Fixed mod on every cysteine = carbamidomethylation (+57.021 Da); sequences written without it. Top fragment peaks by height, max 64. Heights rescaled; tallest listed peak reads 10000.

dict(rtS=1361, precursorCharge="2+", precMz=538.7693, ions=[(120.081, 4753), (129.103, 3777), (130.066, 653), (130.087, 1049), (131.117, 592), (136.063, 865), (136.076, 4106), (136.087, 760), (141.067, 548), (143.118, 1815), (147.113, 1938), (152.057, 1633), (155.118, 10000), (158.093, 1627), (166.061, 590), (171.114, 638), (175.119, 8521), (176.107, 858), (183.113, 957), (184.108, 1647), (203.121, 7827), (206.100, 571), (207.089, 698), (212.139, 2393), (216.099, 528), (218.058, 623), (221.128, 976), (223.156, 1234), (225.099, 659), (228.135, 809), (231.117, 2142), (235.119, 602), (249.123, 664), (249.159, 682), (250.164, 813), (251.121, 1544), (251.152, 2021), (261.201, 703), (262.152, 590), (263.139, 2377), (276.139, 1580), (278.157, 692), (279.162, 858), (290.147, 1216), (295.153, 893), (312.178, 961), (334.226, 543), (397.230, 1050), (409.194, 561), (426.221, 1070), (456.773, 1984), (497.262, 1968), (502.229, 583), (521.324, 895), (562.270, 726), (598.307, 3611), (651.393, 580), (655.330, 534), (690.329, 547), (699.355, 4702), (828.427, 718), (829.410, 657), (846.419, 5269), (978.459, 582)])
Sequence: VMFTTANHR, 0.99
Modifications: none; Elemental formula: C46H73N15O13S; Mass error: +0.7 ppm; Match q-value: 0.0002; Protein's organism: Proteus mirabilis; Peptide ends: one end was not made by the enzyme; Order not shown by the fragments: V1-M2
Peak labels: F immonium 120.081 | y1-NH3 158.093 | y1 175.119 | a2 203.121 | int(FT-CO) 221.128 | b2 231.117 | int(FT) 249.123 | y2-NH3 295.153 | y2 312.178 | y3-NH3 409.194 | y3 426.221 | y4 497.262 | b5-H2O 562.270 | y5 598.307 | y6 699.355 | y7 846.419

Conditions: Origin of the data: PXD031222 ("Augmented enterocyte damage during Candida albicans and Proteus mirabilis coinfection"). The study's record names Candida albicans and Proteus mirabilis HI4320. The sample: strain: HI4320; medium: KBM cell culture medium; treatment: none (unconditioned medium); time: 5 h. Proteolytic enzyme: trypsin. Which instrument? Q Exactive HF.